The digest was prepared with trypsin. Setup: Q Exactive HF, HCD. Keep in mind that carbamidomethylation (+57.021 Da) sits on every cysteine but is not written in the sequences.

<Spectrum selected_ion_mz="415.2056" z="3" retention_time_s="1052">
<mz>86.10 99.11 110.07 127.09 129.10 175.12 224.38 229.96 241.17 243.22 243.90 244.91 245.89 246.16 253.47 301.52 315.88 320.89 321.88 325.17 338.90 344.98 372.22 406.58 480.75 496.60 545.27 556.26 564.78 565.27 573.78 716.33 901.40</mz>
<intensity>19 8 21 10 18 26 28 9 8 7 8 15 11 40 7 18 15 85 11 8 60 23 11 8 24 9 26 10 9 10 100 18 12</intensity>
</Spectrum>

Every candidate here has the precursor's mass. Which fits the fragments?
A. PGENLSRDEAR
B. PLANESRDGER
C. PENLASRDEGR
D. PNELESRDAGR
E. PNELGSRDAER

A - PGENLSRDEAR.

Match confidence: 98%
Ion assignments: 86.10 [immonium L/I]; 127.09 [a2]; 175.12 [y1]; 246.16 [y2]; 480.75 [y8++]; 545.27 [y9++]; 564.78 [y10-H2O++]; 573.78 [y10++]; 716.33 [y6-NH3]